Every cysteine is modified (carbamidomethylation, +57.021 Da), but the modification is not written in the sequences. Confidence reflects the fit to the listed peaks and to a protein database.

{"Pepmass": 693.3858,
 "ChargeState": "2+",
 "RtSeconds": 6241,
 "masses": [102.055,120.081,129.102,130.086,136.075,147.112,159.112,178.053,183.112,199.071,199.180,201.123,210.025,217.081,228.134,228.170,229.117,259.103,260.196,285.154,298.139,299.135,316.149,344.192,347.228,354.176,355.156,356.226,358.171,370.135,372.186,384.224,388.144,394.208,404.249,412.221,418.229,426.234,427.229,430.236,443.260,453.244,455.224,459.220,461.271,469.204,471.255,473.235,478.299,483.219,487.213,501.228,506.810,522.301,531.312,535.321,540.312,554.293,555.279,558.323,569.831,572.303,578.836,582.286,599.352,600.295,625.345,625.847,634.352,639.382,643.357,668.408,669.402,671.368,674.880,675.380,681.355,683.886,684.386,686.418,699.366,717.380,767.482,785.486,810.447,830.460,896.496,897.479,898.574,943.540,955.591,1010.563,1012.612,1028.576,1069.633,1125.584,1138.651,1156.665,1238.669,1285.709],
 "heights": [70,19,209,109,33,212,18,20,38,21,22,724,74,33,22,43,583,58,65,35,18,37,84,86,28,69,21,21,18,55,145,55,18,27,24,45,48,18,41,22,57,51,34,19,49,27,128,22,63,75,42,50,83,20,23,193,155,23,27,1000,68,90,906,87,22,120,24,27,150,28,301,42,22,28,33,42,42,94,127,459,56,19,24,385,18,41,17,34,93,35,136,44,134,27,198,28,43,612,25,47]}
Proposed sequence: QGASVILADLPSSK
Confidence in the match: 90%
Not ruled out: nothing close
PTMs: none
Elemental formula: C60H104N16O21
Theoretical neutral mass: 1384.7562 Da
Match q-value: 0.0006
Protein's organism: Drosophila melanogaster
Measured neutral mass: 1384.757 Da
Assignments:
y1-18: 129.102
y1-17: 130.086
y1: 147.112
y4: 418.229
y5: 531.312
b7: 669.402
precursor-18(2+): 684.386
y7-18: 699.366
y7: 717.380
y8: 830.460
y9: 943.540

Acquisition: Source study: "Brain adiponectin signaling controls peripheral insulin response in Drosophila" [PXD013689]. Biological source: Drosophila melanogaster. Experimental condition: material: whole larvae lysate; extract: anti-Myc immunoprecipitation. The protease here was trypsin. Source instrument: Q Exactive.